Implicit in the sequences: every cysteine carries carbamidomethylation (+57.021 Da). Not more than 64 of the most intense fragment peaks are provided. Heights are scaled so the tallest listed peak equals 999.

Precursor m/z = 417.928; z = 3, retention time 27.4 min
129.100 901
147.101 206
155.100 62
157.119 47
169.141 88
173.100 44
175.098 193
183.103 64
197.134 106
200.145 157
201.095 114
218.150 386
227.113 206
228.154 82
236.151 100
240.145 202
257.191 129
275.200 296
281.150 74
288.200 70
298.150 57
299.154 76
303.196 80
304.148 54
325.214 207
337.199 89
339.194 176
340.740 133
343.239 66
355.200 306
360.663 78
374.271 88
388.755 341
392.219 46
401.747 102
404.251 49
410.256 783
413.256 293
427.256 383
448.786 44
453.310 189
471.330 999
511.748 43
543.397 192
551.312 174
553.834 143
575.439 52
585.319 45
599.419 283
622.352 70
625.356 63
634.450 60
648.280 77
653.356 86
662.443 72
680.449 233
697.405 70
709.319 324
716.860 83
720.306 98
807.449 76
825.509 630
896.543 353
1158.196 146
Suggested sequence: KQVAPEKPVKK
Match probability: 99%
Could also be: n/a
Mods: none | Molecular formula: C57H102N16O15 | Theoretical neutral mass: 1250.7711 Da | Cleavages seen: 6 of 10 | Protein: Activated RNA polymerase II transcriptional coactivator p15 (SUB1, P53999) | Residues: 29-39 | Observed mass: 1250.762 Da
Peaks accounted for: 129.100 -> y1-H2O | 275.200 -> y2 | 339.194 -> b3-NH3 | 374.271 -> y3 | 404.251 -> y7-H2O++ | 413.256 -> y7++ | 427.256 -> b4 | 448.786 -> y8++ | 471.330 -> y4 | 551.312 -> internal PEKPV | 553.834 -> y10-NH3++ | 599.419 -> y5 | 625.356 -> a6 | 653.356 -> b6 | 825.509 -> y7 | 896.543 -> y8

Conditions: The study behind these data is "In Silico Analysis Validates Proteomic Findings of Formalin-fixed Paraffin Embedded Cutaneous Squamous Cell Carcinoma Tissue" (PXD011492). Sample source (organism): Homo sapiens. Sample conditions: material: skin tissue, formalin-fixed paraffin-embedded, laser-capture microdissected; clinical group: cutaneous squamous cell carcinoma tumor. Enzyme used for proteolysis: trypsin. Analysis was carried out on LTQ Orbitrap.